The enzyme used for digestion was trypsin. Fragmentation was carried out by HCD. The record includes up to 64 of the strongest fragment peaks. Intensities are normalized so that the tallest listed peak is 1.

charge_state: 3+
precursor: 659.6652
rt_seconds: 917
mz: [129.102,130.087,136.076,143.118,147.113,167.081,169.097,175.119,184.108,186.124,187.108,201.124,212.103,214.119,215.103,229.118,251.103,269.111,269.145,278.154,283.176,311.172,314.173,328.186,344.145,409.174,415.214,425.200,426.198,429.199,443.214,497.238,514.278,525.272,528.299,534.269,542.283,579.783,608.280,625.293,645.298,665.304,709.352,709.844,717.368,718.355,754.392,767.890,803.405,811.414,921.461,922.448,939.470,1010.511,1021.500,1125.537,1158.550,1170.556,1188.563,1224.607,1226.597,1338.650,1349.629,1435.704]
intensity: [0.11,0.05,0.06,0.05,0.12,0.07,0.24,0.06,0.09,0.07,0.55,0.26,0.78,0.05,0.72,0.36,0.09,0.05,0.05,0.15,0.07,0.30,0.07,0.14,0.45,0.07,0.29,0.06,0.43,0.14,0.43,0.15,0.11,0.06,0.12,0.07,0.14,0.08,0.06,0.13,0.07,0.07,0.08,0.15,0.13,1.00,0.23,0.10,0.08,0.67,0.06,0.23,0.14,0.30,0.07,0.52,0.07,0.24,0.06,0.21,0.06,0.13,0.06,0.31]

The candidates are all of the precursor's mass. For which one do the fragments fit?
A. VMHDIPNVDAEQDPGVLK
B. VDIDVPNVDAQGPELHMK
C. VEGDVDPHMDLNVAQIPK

Choose B, VDIDVPNVDAQGPELHMK. The b and y ion matches total 3 for A, 18 for B and 3 for C.

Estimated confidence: almost certain
Peak identities:
- y1-H2O, 129.102
- y1-NH3, 130.087
- y1, 147.113
- internal PN-CO, 184.108
- internal NV-CO, 186.124
- a2, 187.108
- internal DI-CO, 201.124
- internal PN, 212.103
- internal NV, 214.119
- b2, 215.103
- internal DI, 229.118
- y2, 278.154
- internal VPN, 311.172
- b3, 328.186
- internal DID, 344.145
- y3, 415.214
- b4-H2O, 425.200
- internal DVPN, 426.198
- b4, 443.214
- internal PNVDA, 497.238
- y4, 528.299
- b5, 542.283
- internal PNVDAQ, 625.293
- y13-H2O^2, 709.352
- y13-NH3^2, 709.844
- y13^2, 718.355
- y6, 754.392
- y14^2, 767.890
- y7, 811.414
- y8-H2O, 921.461
- y8-NH3, 922.448
- y8, 939.470
- y9, 1010.511
- y10, 1125.537
- y11, 1224.607
- y12, 1338.650
- y13, 1435.704